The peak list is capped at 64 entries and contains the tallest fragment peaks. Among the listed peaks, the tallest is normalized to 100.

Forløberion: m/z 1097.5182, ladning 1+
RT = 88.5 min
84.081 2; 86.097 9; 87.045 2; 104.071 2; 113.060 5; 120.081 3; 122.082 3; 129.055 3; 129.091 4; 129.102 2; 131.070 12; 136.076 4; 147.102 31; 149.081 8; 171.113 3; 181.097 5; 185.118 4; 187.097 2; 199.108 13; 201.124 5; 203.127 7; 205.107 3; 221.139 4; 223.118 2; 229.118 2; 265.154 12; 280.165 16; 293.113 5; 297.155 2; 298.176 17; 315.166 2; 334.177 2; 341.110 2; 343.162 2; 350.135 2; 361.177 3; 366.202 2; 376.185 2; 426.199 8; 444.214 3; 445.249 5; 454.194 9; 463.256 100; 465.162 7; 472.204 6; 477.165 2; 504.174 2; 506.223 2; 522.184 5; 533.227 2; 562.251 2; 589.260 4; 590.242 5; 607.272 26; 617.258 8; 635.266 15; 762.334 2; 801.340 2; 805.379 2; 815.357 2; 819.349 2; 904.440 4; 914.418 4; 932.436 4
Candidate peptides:
* YEGDGIPTVF, 0.99
Modifications: none
Formula: C51H72N10O17
Monoisotopic mass: 1096.5077 Da
Precursor mass error: +2.9 ppm
Cleavages seen: 8 of 9
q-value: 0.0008
Source protein: Bifunctional phosphoribosylaminoimidazole carboxylase/phosphoribosylaminoimidazole succinocarboxamide synthetase (PAICS, P22234)
Residues: 316-325
Precursor neutral mass: 1096.511 Da
Residues whose order the peaks leave open: Y1-E2
Marked peaks:
86.097,immonium L/I
120.081,immonium F
136.076,immonium Y
171.113,internal-GI
181.097,internal-PT-H2O
199.108,internal-PT
201.124,internal-TV
265.154,y2
280.165,internal-PTV-H2O
293.113,b2
298.176,internal-PTV
343.162,internal-GDGI
350.135,b3
366.202,y3
463.256,y4
465.162,b4
504.174,b5-H2O
522.184,b5
607.272,a6
617.258,b6-H2O
635.266,b6
815.357,b8-H2O
904.440,a9
914.418,b9-H2O
932.436,b9

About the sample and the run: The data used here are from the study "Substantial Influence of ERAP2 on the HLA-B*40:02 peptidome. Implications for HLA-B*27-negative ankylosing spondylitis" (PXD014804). The sample was taken from Homo sapiens. Experimental condition: strain: HMy2.C1R transfected with HLA-B*40:02; material: B lymphoblastoid cells; extract: HLA class I-bound peptides (W6/32 immunoaffinity, acid elution). Peptides analyzed as is, no protease digest. MS/MS on Q Exactive, fragmentation by HCD.